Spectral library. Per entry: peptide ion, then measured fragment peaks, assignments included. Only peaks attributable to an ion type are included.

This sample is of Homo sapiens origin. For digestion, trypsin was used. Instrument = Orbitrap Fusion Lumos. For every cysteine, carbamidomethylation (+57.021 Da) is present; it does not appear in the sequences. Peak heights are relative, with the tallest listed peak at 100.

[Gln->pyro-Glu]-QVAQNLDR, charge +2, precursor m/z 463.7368
101.070 9 immonium Q
143.117 13 int(VA-CO)
171.112 7 int(VA)
175.118 52 y1
183.111 41 a2
200.102 25 int(AQ)
211.107 7 b2
254.149 4 a3
282.144 15 b3
290.145 24 y2
299.170 12 int(VAQ)
314.161 12 y5-H2O++
350.173 13 y6-NH3++
403.229 28 y3
500.247 12 y4-NH3
517.272 100 y4
628.306 43 y5-NH3
645.331 28 y5
699.340 4 y6-NH3
716.369 23 y6
P(correct): 99%

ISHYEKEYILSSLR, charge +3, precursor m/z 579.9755
173.128 12 a2
175.119 19 y1
183.113 7 b2-H2O
201.123 15 b2
320.169 10 b3-H2O
338.184 11 b3
375.236 11 y3
462.268 60 y4
513.268 11 y12+++
525.747 16 b8++
542.281 10 y13+++
575.349 100 y5
688.433 33 y6
758.378 7 b6
769.395 7 y12++
812.912 7 y13++
813.413 9 y13++ isotope
851.497 20 y7
869.411 9 b7-H2O
887.429 10 b7
980.535 8 y8
1050.482 12 b8
1108.633 7 y9
P(correct): 99%

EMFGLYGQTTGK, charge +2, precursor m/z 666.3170
120.080 60 immonium F
129.102 13 y1-H2O
130.086 3 y1-NH3
136.075 10 immonium Y
147.112 5 y1
204.134 12 y2
205.097 10 int(FG)
233.095 58 a2
243.080 8 b2-H2O
261.090 30 b2
287.137 2 int(GQT)
305.182 20 y3
318.182 7 int(FGL)
336.139 4 int(MFG)
349.151 7 int(YGQ)
390.148 31 b3-H2O
406.229 24 y4
447.169 36 b4-H2O
450.201 2 int(YGQT)
465.183 4 b4
517.262 5 y5-NH3
534.288 7 y5
550.271 4 a5
560.252 5 b5-H2O
573.304 4 y6-H2O
574.282 3 y6-NH3
578.263 2 b5
591.309 62 y6
736.360 5 y7-H2O
754.372 100 y7
867.454 22 y8
906.460 4 y9-H2O
907.457 5 y9-NH3
924.475 61 y9
1053.530 3 y10-H2O
1054.514 3 y10-NH3
1071.543 40 y10
P(correct): 99%

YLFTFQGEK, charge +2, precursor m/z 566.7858
120.080 28 immonium F
129.102 21 y1-H2O
130.086 8 y1-NH3
136.075 100 immonium Y
147.112 16 y1
249.159 94 a2
276.133 6 int(FQ)
277.154 22 b2
333.177 13 y3
461.237 6 y4
608.305 19 y5
709.351 31 y6
856.419 89 y7
969.492 10 y8
P(correct): 99%